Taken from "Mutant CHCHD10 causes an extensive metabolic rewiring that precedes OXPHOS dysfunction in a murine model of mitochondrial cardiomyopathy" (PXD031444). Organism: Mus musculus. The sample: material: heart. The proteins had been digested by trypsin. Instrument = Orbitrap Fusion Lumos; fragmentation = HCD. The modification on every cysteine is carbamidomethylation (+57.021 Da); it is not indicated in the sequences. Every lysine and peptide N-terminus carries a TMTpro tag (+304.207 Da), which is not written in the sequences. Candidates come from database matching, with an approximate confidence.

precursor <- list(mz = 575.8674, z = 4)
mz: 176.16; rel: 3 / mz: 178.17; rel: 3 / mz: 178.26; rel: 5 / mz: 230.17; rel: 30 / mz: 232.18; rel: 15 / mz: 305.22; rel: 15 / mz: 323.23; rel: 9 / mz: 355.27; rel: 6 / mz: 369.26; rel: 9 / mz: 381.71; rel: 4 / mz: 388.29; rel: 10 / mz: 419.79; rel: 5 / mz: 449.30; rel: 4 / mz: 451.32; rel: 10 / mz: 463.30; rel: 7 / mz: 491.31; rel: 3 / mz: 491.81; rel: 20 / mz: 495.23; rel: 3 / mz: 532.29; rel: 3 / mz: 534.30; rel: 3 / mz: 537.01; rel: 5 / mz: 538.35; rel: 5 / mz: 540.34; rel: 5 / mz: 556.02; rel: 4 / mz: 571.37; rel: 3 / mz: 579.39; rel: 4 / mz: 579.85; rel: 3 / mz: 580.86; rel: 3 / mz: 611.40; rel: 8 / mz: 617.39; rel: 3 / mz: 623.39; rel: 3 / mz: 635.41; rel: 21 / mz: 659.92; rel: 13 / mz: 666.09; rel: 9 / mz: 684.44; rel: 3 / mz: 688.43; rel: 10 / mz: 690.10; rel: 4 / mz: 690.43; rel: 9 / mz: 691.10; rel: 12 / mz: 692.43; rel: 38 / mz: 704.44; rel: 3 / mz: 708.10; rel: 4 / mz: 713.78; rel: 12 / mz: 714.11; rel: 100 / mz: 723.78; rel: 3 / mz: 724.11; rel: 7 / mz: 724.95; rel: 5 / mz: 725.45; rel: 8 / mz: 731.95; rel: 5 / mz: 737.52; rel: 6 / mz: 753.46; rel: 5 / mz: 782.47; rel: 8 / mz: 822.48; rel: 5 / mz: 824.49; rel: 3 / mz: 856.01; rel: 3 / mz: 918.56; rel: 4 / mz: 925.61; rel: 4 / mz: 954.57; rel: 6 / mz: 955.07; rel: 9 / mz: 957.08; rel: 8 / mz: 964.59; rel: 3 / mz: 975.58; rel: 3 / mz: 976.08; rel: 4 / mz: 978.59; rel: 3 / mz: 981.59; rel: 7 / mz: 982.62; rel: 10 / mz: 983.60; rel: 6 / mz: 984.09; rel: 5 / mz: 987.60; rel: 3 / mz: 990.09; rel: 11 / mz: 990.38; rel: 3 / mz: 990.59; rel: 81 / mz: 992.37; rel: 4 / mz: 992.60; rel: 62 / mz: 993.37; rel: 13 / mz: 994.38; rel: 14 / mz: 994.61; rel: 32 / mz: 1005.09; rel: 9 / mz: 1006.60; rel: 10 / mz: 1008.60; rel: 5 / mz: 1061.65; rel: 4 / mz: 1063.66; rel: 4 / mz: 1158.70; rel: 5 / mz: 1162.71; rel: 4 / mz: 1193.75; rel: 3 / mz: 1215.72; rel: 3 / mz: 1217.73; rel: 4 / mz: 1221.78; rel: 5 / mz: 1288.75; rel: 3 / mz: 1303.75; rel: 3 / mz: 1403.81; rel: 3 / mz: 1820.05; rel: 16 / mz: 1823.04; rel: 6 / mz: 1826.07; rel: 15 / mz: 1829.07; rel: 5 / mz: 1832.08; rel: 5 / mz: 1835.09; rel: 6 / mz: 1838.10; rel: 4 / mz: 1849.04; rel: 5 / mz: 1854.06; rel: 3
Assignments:
692.43  y4
635.41  y3
491.81  b4++
305.22  intact tag
659.92  y7++
982.62  b4
688.43  y8++
451.32  y1
369.26  b1++
611.40  y6++
782.47  y10++
463.30  b3++
737.52  b1
419.79  b2++
537.01  b7+++
731.95  y9++
1221.78  y6
540.34  b5++
538.35  y2
556.02  b8+++
925.61  b3
571.37  parent-H2O++++
617.39  b10+++
684.44  internal-GPPK
Proposed sequence: KTSGPPKGPSK, high
PTMs: only the fixed ones | Molecular formula: C79[13C]28H182N18[15N]8O27 | Calculated monoisotopic mass: 2299.4370 Da | Error: +1.5 ppm | Matched intensity: 24% | From protein: Cysteine-rich protein 2 (Crip2, Q9DCT8) | Protein's organism: Mus musculus | Precursor neutral mass: 2299.440 Da | Order not shown by the fragments: P6-K7